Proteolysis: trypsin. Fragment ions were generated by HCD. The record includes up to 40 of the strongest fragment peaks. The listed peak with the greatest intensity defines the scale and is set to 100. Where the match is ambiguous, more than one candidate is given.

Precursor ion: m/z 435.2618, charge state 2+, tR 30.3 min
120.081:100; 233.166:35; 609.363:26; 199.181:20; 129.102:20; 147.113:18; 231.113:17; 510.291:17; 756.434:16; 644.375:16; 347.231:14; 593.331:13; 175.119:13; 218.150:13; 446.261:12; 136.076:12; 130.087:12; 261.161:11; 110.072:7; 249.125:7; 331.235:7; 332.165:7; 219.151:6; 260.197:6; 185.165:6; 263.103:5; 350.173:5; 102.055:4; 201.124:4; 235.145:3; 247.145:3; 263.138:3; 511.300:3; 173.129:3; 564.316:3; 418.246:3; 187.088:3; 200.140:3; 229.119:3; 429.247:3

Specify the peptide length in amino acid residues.
Residue count: 7.

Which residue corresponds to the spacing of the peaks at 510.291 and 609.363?
Gap: 99.072 | Match: valine (V) | Residue mass: 99.068

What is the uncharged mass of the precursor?
In daltons, 868.509, from (m/z − 1.00728) × 2.

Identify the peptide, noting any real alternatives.
LFVYSLK - very strong, 99%

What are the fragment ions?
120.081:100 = F immonium; 233.166:35 = a_2; 609.363:26 = y_5; 199.181:20 = unknown; 129.102:20 = y_1-18; 147.113:18 = y_1; 231.113:17 = unknown; 510.291:17 = y_4; 756.434:16 = y_6; 644.375:16 = unknown; 347.231:14 = y_3; 593.331:13 = unknown; 175.119:13 = unknown; 218.150:13 = unknown; 446.261:12 = unknown; 136.076:12 = Y immonium; 130.087:12 = y_1-17; 261.161:11 = b_2; 110.072:7 = unknown; 249.125:7 = unknown; 331.235:7 = unknown; 332.165:7 = internal VYS-18; 219.151:6 = internal FV-28; 260.197:6 = y_2; 185.165:6 = unknown; 263.103:5 = unknown; 350.173:5 = internal VYS; 102.055:4 = unknown; 201.124:4 = internal SL; 235.145:3 = internal VY-28; 247.145:3 = internal FV; 263.138:3 = internal VY; 511.300:3 = unknown; 173.129:3 = internal SL-28; 564.316:3 = unknown; 418.246:3 = unknown; 187.088:3 = unknown; 200.140:3 = unknown; 229.119:3 = unknown; 429.247:3 = unknown

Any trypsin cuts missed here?
None were missed.